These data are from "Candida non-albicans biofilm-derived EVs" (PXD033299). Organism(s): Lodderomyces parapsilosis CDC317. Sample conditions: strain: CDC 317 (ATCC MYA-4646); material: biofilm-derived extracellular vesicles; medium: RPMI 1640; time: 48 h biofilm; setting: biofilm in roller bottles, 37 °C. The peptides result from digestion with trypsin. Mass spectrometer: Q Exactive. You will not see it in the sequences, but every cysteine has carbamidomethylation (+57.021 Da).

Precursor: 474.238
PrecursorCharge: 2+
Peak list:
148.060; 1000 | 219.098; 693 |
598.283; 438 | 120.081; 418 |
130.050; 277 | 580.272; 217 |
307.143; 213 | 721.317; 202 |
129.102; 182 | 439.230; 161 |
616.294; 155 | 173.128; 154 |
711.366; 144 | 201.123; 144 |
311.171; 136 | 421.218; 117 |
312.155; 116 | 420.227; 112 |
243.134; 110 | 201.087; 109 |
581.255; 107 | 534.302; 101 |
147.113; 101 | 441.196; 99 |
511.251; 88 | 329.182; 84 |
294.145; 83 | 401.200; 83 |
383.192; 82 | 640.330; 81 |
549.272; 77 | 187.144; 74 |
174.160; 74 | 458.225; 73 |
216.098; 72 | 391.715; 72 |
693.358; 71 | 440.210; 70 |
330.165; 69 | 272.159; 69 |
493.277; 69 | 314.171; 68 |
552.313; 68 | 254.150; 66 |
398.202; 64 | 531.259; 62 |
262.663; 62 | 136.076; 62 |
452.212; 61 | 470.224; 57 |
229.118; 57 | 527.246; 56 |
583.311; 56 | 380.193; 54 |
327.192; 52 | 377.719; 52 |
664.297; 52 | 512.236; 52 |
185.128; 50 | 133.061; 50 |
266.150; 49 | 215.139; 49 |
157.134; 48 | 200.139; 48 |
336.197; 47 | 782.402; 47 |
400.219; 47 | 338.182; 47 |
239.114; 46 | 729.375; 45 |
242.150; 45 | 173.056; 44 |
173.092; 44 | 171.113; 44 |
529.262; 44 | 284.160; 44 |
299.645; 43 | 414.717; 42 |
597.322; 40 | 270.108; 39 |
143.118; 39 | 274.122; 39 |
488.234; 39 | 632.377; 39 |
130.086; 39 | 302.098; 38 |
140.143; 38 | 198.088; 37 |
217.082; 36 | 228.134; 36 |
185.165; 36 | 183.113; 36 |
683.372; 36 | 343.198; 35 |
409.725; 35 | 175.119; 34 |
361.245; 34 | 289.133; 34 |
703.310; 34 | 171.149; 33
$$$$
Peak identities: 148.060 (y_1); 219.098 (y_2); 216.098 (b_2); 329.182 (b_3); 458.225 (b_4); 529.262 (b_5); 616.294 (b_6); 729.375 (b_7); 130.050 (y_1-H2O); 201.087 (y_2-H2O); 314.171 (y_3-H2O); 401.200 (y_4-H2O); 198.088 (b_2-H2O); 311.171 (b_3-H2O); 312.155 (b_3-NH3); 440.210 (b_4-H2O); 441.196 (b_4-NH3); 511.251 (b_5-H2O); 512.236 (b_5-NH3); 598.283 (b_6-H2O); 711.366 (b_7-H2O); 782.402 (b_8-H2O); 157.134 (int. LA-CO); 173.128 (int. SL-CO); 183.113 (int. SL-H2O); 185.128 (int. LA); 201.123 (int. SL); 215.139 (int. LE-CO); 243.134 (int. LE); 254.150 (int. ASL-H2O); 272.159 (int. ASL); 330.165 (int. SLE); 343.198 (int. ASLA)
Match: QSLEASLAE
Confidence in the match: 0.99
Modifications: none | Molecular formula: C39H66N10O17 | Bond coverage: 7 of 8 | From protein: Keratin, type I cytoskeletal 10 (KRT10, P13645) | Residues: 387-395 | Organism: Homo sapiens | Cleavage: one end was not made by the enzyme | Residues the ladder does not order: Q1-S2